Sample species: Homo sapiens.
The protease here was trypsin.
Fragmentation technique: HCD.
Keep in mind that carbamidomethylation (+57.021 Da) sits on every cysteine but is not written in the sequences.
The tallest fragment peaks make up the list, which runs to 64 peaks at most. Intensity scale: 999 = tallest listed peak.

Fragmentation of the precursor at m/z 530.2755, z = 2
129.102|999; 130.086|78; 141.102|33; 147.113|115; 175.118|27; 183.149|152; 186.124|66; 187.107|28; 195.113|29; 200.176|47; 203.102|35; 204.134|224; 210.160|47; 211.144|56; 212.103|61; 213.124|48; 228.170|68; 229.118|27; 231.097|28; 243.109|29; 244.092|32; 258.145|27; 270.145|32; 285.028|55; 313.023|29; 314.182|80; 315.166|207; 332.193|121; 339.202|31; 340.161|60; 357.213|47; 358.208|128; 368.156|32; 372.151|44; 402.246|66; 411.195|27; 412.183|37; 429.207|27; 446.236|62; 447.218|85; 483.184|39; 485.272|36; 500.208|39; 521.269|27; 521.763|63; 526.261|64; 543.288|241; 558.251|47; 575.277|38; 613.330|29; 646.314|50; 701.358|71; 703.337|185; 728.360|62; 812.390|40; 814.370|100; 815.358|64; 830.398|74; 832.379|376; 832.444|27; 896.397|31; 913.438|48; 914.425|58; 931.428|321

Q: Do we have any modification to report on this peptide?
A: Yes (deamidation on N7).

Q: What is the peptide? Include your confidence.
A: KVEGAQN[Deamidated]QGK (prob. 98%)

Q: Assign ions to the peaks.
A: 129.102: y1-H2O | 130.086: y1-NH3 | 147.113: y1 | 186.124: y2-H2O | 187.107: y2-NH3 | 200.176: a2 | 204.134: y2 | 210.160: b2-H2O | 211.144: b2-NH3 | 228.170: b2 | 229.118: VE internal | 244.092: QN[Deamidated] internal | 314.182: y3-H2O | 315.166: y3-NH3 | 332.193: y3 | 339.202: b3-H2O | 357.213: b3 | 372.151: QN[Deamidated]Q internal | 429.207: y4-H2O | 447.218: y4 | 485.272: b5 | 521.269: precursor-H2O++ | 521.763: precursor-NH3++ | 558.251: y5-NH3 | 575.277: y5 | 613.330: b6 | 646.314: y6 | 703.337: y7 | 728.360: b7 | 814.370: y8-H2O | 815.358: y8-NH3 | 832.379: y8 | 913.438: b9 | 914.425: y9-NH3